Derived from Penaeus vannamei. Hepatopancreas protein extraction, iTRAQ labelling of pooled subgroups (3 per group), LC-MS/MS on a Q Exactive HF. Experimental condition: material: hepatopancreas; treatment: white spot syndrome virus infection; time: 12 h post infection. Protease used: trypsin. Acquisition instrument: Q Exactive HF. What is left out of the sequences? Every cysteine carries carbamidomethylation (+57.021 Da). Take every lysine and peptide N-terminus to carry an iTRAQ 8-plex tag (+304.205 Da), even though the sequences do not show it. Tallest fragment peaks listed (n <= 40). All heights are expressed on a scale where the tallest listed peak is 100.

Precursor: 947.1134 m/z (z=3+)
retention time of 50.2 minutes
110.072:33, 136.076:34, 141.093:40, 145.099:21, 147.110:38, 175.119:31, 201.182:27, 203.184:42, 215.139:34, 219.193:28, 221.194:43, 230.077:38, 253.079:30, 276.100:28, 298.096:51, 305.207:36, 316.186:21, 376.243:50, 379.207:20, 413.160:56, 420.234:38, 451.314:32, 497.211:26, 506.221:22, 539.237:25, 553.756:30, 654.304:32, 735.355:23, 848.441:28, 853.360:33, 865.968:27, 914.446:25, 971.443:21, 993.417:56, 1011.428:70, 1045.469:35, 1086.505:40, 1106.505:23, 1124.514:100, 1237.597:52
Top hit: ASCDDGTLINDSSLGN[+0.9840]FIIQHCP
Posterior probability: 75%
Not ruled out: ASCDDGTLINDSSLGNFIIQHCP with an M+1 precursor, 10%
The extra dalton could be deamidation or an isotope peak.
Protein's organism: Penaeus vannamei
Measured neutral mass: 2838.318 Da
Fragment ions (first sequence):
1124.514 b8
1011.428 b7
413.160 y3
993.417 b7-H2O
1237.597 b9
298.096 int(HC)
376.243 b1
1086.505 y9
230.077 int(ND)
215.139 int(TL)
110.072 immonium H
853.360 b5
654.304 y5
276.100 y2
539.237 int(IQHC)
914.446 y7
1106.505 b8-H2O
379.207 int(IQH)